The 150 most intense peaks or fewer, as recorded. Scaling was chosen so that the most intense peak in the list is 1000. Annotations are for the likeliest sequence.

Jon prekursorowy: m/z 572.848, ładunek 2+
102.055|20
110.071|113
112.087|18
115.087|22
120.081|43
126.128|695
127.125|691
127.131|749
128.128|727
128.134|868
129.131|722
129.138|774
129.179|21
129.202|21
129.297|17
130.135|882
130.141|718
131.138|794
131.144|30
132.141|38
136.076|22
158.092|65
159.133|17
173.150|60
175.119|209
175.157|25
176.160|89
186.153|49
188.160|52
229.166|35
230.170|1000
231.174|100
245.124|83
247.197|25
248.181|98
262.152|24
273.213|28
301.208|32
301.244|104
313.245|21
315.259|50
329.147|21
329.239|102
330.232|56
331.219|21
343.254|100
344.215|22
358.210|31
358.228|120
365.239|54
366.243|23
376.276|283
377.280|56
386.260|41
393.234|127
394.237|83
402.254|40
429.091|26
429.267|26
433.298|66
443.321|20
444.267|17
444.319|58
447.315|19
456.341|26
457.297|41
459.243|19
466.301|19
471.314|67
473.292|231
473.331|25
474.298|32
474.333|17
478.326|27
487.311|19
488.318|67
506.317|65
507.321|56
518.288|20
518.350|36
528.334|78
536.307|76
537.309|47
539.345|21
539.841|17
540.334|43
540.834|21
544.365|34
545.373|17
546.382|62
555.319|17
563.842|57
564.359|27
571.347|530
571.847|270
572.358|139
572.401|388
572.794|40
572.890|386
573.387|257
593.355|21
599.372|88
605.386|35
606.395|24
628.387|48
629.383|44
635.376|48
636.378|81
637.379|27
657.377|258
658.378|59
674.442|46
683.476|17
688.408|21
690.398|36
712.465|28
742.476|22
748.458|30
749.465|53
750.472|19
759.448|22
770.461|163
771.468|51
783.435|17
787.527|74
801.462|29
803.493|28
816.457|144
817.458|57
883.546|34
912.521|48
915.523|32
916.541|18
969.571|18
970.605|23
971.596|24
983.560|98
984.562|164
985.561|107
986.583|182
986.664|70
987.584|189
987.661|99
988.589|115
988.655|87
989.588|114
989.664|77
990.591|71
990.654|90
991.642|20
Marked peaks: 175.119 -> y1 +R | 262.152 -> y2 +S | 488.318 -> y4 +II | 816.457 -> y8 | 329.239 -> b1 +[TMT6plex]-V | 386.260 -> b2 +G | 457.297 -> b3 +A | 528.334 -> b4 +A | 657.377 -> b5 +E | 770.461 -> b6 +I | 883.546 -> b7 +I | 158.092 -> y1-NH3 | 245.124 -> y2-NH3 | 358.210 -> y3-NH3 | 301.244 -> a1 | 629.383 -> a5 | 563.842 -> prec-H2O 2+ | 329.147 -> int(GAAE) | 102.055 -> imm(E) | 112.087 -> imm(R-NH3) | 230.170 -> cleaved tag | 126.128 -> tag reporter | 127.125 -> tag reporter | 127.131 -> tag reporter | 128.128 -> tag reporter | 128.134 -> tag reporter | 129.131 -> tag reporter | 129.138 -> tag reporter | 130.135 -> tag reporter | 130.141 -> tag reporter | 131.138 -> tag reporter | 131.144 -> tag reporter | 132.141 -> tag reporter M+1 | 231.174 -> cleaved tag M+1 | 658.378 -> b5 M+1 | 771.468 -> b6 M+1 | 817.458 -> y8 M+1
Call: [TMT6plex]-VGAAEIISR (high, 99%)
Molecular formula: C47[13C]4H90N13[15N]O15
Calculated mass: 1143.6815 Da
Intensity explained: 58%
Cleavages seen: 8 of 8
Species: Rattus norvegicus

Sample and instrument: Sample source (organism): Rattus norvegicus. The study asks how glucose stimulation changes protein phosphorylation and kinase activity over time in insulin-secreting rat beta-cells. INS-1E cells were exposed to high glucose (16.7 mM) or kept at low glucose (2.5 mM) for 5, 30 and 60 min. Samples were TMT10plex-multiplexed, so each run holds several conditions, and both phospho-enriched and non-enriched fractions were analysed. Sample conditions: strain: INS-1E; material: cell lysate; medium: Krebs-Ringer bicarbonate HEPES buffer; multiplexed conditions: high glucose 16.7 mM and low glucose 2.5 mM at 5, 30 and 60 min. Proteolysis was carried out with trypsin. Spectrometer: LTQ Orbitrap Elite.